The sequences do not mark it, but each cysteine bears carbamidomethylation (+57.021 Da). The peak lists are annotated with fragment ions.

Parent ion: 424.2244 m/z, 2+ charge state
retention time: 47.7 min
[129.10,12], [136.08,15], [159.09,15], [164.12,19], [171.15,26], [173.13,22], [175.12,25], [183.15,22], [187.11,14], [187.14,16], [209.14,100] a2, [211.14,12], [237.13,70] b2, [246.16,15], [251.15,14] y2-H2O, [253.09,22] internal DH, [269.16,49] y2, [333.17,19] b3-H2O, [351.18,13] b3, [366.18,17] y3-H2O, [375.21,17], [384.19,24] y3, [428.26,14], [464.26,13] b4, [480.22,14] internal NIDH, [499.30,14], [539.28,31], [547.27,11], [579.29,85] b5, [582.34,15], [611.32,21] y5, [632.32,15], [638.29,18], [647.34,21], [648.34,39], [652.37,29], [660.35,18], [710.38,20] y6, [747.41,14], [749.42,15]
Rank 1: HVNIDHL [highly likely]
Molecular formula: C37H58N12O11 | Share of listed intensity explained: 50% | Bond coverage: 5 of 6 | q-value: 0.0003 | Source protein: Eukaryotic translation initiation factor 3 subunit H (EIF3H, O15372) | Taxon: Homo sapiens | Observed mass: 846.434 Da | Stretches of unproven order: H6-L7

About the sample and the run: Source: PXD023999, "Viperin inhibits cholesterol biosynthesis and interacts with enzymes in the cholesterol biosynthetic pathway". Sample from Homo sapiens. Protein cleavage by trypsin. Peptides were fragmented with HCD and the spectra were recorded on Orbitrap Fusion.